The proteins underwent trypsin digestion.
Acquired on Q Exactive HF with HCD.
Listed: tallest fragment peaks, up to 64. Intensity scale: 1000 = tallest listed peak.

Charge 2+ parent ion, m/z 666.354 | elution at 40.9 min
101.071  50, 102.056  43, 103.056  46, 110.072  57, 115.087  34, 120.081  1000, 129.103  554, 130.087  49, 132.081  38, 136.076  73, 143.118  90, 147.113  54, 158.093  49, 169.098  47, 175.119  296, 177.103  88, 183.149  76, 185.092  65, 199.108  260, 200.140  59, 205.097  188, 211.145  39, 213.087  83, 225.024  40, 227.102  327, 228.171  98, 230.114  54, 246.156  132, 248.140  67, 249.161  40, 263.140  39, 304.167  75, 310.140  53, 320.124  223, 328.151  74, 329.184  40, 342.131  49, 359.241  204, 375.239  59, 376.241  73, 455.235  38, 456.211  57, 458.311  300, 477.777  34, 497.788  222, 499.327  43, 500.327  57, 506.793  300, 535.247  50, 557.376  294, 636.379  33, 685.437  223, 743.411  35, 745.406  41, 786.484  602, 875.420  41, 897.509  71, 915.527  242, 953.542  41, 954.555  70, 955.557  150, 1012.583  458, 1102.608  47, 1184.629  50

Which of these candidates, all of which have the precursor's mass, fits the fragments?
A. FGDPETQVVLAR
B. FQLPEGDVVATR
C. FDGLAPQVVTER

A fits best.

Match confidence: very strong
Identified fragments: 120.081 imm F; 786.484 y7; 1012.583 y9; 227.102 internal PE; 458.311 y4; 506.793 y9^2+; 175.119 y1; 557.376 y5; 199.108 internal PE-CO; 915.527 y8; 685.437 y6; 320.124 b3; 497.788 y9-H2O^2+; 359.241 y3; 205.097 b2; 246.156 y2; 177.103 a2; 213.087 internal DP; 328.151 internal PET; 897.509 y8-H2O; 185.092 internal DP-CO; 456.211 internal PETQ; 230.114 internal TQ; 310.140 internal PET-H2O; 1184.629 y11; 101.071 imm Q; 342.131 internal DPE; 158.093 y1-NH3; 102.056 imm E; 329.184 internal TQV